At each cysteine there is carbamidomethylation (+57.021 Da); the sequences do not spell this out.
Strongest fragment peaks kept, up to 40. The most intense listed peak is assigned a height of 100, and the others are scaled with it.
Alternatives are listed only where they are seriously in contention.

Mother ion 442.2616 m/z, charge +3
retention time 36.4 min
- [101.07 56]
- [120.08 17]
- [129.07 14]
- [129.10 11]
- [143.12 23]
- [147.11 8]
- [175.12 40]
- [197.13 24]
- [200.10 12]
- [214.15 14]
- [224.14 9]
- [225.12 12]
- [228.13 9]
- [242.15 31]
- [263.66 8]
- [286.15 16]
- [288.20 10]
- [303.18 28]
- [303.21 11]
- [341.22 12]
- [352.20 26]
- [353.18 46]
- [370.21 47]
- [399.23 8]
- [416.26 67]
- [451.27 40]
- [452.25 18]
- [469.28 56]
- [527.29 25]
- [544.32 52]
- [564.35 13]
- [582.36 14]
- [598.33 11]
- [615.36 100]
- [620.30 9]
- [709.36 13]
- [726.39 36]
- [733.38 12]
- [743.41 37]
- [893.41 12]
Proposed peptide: QIQVLQAQLQR
Reliability: 0.99
Modifications: none
Elemental formula: C57H101N19O17
Monoisotopic mass: 1323.7623 Da
Precursor mass error: +0.5 ppm
Explained intensity: 83%
Cleavages seen: 9 of 10
Organism: Homo sapiens
Observed mass: 1323.763 Da
Order taken from the database: Q1-I2
Identified fragments: 101.07 [a1], 175.12 [y1], 200.10 [int. QA], 214.15 [a2], 224.14 [b2-H2O], 225.12 [b2-NH3], 228.13 [int. QV], 242.15 [b2], 286.15 [y2-NH3], 303.18 [y2], 341.22 [int. IQV], 352.20 [b3-H2O], 353.18 [b3-NH3], 370.21 [b3], 399.23 [y3-NH3], 416.26 [y3], 451.27 [b4-H2O], 452.25 [b4-NH3], 469.28 [b4], 527.29 [y4-NH3], 544.32 [y4], 564.35 [b5-H2O], 582.36 [b5], 598.33 [y5-NH3], 615.36 [y5], 726.39 [y6-NH3], 743.41 [y6]

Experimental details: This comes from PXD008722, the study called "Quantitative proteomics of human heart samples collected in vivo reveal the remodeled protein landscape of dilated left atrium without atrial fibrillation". Source organism: Homo sapiens. Proteins were subjected to digestion with trypsin. Precursors were fragmented using HCD; instrument: Q Exactive.